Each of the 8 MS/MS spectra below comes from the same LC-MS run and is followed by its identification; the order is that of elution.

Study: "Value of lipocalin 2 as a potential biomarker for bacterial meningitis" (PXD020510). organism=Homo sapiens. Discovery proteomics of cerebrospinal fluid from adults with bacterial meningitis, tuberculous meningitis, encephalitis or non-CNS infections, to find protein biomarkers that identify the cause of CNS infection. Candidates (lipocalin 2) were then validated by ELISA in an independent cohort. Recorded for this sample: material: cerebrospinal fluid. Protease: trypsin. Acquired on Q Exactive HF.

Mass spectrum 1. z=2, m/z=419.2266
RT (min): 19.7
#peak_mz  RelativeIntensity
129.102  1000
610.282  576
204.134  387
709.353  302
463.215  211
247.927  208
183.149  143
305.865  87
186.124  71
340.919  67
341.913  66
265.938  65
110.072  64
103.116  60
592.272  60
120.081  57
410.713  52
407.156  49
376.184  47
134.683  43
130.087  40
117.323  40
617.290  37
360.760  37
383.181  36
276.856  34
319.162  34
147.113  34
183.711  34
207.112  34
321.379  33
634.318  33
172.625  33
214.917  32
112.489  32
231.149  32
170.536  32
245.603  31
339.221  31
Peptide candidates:
1. KVFSGDGK (near certain)
Formula: C37H60N10O12
Calculated mass: 836.4392 Da
Mass error: -0.7 ppm
Matched intensity: 70%
Species: Homo sapiens
Order not fixed by the main ion series: none
Peak identities: y1 at 147.11; y2 at 204.13; y3 at 319.16; y4 at 376.18; y5 at 463.22; y6 at 610.28; y7 at 709.35; b6 at 634.32; y1-18 at 129.10; y1-17 at 130.09; y2-18 at 186.12; y6-18 at 592.27; b6-17 at 617.29; parent-17(2+) at 410.71; int. FSGD at 407.16; F immonium at 120.08

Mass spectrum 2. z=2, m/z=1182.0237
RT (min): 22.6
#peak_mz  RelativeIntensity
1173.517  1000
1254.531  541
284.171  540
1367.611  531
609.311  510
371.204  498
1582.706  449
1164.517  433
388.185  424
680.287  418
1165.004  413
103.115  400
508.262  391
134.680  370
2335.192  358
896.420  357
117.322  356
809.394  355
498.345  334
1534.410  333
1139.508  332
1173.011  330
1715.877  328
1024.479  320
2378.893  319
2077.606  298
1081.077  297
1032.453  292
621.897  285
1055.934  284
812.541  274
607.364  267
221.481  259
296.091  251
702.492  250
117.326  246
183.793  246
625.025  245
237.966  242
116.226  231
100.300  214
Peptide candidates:
1. GKDSYETSQLDDQSAETHSHK (near certain)
Formula: C96H147N29O41
Calculated mass: 2362.0309 Da
Mass error: +0.8 ppm
Matched intensity: 47%
Species: Homo sapiens
Order not fixed by the main ion series: G1-S4, Y5-E6, S8-Q9, A15-E16, H20-K21
Peak identities: y2 at 284.17; y3 at 371.20; y4 at 508.26; y5 at 609.31; y7 at 809.39; y8 at 896.42; y9 at 1024.48; y10 at 1139.51; y11 at 1254.53; y12 at 1367.61; y14 at 1582.71; b4 at 388.19; b6 at 680.29; parent-18(2+) at 1173.01; parent-17(2+) at 1173.52

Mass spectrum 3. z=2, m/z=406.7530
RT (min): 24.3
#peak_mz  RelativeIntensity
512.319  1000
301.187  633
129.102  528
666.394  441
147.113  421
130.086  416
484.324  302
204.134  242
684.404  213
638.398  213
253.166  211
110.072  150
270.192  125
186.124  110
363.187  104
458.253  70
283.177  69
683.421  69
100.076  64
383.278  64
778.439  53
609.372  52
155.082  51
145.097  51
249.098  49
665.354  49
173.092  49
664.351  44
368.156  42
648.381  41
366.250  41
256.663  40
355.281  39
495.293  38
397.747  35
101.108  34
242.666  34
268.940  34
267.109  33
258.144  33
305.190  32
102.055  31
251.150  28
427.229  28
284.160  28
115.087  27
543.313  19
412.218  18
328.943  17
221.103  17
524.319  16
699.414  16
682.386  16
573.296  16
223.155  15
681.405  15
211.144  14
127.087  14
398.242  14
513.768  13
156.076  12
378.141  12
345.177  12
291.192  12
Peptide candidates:
1. LRLEPGK (near certain)
Formula: C36H65N11O10
Calculated mass: 811.4916 Da
Mass error: -0.2 ppm
Matched intensity: 79%
Order not fixed by the main ion series: none
Peak identities: y1 at 147.11; y2 at 204.13; y3 at 301.19; y5 at 543.31; y6 at 699.41; b2 at 270.19; b3 at 383.28; b4 at 512.32; b4(2+) at 256.66; b5 at 609.37; b5(2+) at 305.19; b6 at 666.39; y1-18 at 129.10; y1-17 at 130.09; y2-18 at 186.12; y3-18 at 283.18; y3-17 at 284.16; y4-18 at 412.22; y6-18 at 681.41; y6-17 at 682.39; b2-17 at 253.17; b3-17 at 366.25; b4-17 at 495.29; b6-18 at 648.38; a3 at 355.28; a4 at 484.32; a6 at 638.40; parent-18(2+) at 397.75; parent-17(2+) at 398.24; int. PG-28 at 127.09; int. PG at 155.08; K immonium at 101.11; E immonium at 102.06

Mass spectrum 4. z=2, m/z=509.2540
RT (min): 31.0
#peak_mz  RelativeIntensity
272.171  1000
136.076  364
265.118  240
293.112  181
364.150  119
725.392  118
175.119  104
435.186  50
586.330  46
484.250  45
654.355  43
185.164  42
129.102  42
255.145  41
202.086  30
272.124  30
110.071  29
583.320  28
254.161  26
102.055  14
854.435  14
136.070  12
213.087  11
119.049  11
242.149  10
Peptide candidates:
1. YEAAVPDPR (near certain)
Formula: C45H68N12O15
Calculated mass: 1016.4927 Da
Mass error: +0.7 ppm
Matched intensity: 92%
Species: Homo sapiens
Order not fixed by the main ion series: P6-D7
Peak identities: y1 at 175.12; y2 at 272.17; y4 at 484.25; y5 at 583.32; y6 at 654.36; y7 at 725.39; y8 at 854.44; b2 at 293.11; b3 at 364.15; b4 at 435.19; y2-18 at 254.16; y2-17 at 255.15; a2 at 265.12; int. PD at 213.09; int. AAV at 242.15; int. EAA at 272.12; E immonium at 102.06; Y immonium at 136.08

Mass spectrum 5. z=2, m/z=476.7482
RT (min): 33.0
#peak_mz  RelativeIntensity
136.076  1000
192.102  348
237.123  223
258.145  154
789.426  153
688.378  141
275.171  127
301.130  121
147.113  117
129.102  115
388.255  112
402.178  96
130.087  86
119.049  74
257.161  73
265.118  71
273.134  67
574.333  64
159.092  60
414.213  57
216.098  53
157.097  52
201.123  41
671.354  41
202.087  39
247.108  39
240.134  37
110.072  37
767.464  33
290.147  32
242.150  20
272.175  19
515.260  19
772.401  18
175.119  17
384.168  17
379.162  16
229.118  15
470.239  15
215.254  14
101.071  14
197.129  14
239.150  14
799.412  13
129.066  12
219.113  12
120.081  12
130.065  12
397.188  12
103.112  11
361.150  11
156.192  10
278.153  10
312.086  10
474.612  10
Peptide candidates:
1. YTNWIQK (near certain)
Formula: C45H65N11O12
Calculated mass: 951.4814 Da
Mass error: +0.5 ppm
Matched intensity: 77%
Species: Homo sapiens
Order not fixed by the main ion series: none
Peak identities: y1 at 147.11; y2 at 275.17; y3 at 388.26; y4 at 574.33; y5 at 688.38; y6 at 789.43; b2 at 265.12; b3 at 379.16; y1-18 at 129.10; y1-17 at 130.09; y2-18 at 257.16; y2-17 at 258.15; y5-17 at 671.35; y6-17 at 772.40; b2-18 at 247.11; b3-18 at 361.15; a2 at 237.12; int. TN at 216.10; int. IQ at 242.15; int. NW-28 at 273.13; int. NW at 301.13; int. TNW-18 at 384.17; int. TNW at 402.18; int. NWI at 414.21; int. TNWI at 515.26; Q immonium at 101.07; Y immonium at 136.08; W immonium at 159.09

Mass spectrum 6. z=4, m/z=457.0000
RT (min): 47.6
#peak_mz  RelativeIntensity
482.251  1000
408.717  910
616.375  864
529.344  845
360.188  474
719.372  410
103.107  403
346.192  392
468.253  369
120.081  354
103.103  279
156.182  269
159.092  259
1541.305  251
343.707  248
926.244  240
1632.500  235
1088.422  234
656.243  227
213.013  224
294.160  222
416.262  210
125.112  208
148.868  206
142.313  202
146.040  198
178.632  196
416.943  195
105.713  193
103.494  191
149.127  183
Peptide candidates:
1. ARPHAWPFM(ox)VSLQLR (very likely)
Formula: C84H129N25O19S
Calculated mass: 1823.9617 Da
Mass error: +5.0 ppm
Matched intensity: 50%
Species: Homo sapiens
Order not fixed by the main ion series: A1-W6, M9-V10, Q13-R15
Peak identities: y3 at 416.26; y4 at 529.34; y5 at 616.38; b6 at 719.37; b6(2+) at 360.19; b7(2+) at 408.72; b8(2+) at 482.25; F immonium at 120.08; W immonium at 159.09

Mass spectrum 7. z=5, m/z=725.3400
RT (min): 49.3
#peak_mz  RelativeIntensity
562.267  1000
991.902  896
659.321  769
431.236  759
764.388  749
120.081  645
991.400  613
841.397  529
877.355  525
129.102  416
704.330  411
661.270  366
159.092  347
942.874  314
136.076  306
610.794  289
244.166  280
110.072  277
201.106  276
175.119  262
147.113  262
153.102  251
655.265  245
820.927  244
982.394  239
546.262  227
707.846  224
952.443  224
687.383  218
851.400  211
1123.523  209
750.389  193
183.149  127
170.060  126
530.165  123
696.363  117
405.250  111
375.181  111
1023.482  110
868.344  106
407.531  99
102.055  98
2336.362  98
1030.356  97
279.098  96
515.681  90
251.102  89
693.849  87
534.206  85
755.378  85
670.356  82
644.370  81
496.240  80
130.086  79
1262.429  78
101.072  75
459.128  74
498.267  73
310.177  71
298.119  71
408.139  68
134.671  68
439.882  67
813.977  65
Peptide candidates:
1. DHSHGPPLPQGPPPLLPMSCSSCQHATFGTNGAQR (very likely)
Species: Homo sapiens
Peak identities: y1 at 175.12; y4 at 431.24; b5 at 534.21; b8 at 841.40; b11 at 1123.52; b11(2+) at 562.27; b11(3+) at 375.18; b12(2+) at 610.79; b12(3+) at 407.53; b13(2+) at 659.32; b13(3+) at 439.88; b14(2+) at 707.85; b15(2+) at 764.39; b16(2+) at 820.93; b15-18(2+) at 755.38; int. PPLP at 405.25; Q immonium at 101.07; H immonium at 110.07; F immonium at 120.08

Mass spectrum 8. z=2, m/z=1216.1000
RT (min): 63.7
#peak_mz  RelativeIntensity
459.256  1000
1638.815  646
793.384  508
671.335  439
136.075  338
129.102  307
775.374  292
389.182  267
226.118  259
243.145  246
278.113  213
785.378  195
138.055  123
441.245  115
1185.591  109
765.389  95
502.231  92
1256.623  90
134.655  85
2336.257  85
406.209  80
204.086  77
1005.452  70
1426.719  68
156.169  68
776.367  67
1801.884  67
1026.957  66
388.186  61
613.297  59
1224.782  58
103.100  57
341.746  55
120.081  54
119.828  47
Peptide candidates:
1. (pyro)-QLYNKYPDAVATWLNPDPSQK (near certain)
Formula: C112H163N27O34
Calculated mass: 2430.1856 Da
Mass error: -0.1 ppm
Matched intensity: 80%
Species: Homo sapiens
Order not fixed by the main ion series: Q1-Y3, P7-D8, A9-V10, T12-L14, P16-D17, P18-K21
Peak identities: y4 at 459.26; y6 at 671.34; y7 at 785.38; y10 at 1185.59; y11 at 1256.62; y13 at 1426.72; y15 at 1638.82; y16 at 1801.88; b3 at 388.19; b4 at 502.23; b6 at 793.38; b8 at 1005.45; y1-18 at 129.10; y4-18 at 441.25; b5-17 at 613.30; b6-18 at 775.37; b6-17 at 776.37; a6 at 765.39; int. NK at 243.15; int. YN at 278.11; int. YNK at 406.21; Y immonium at 136.08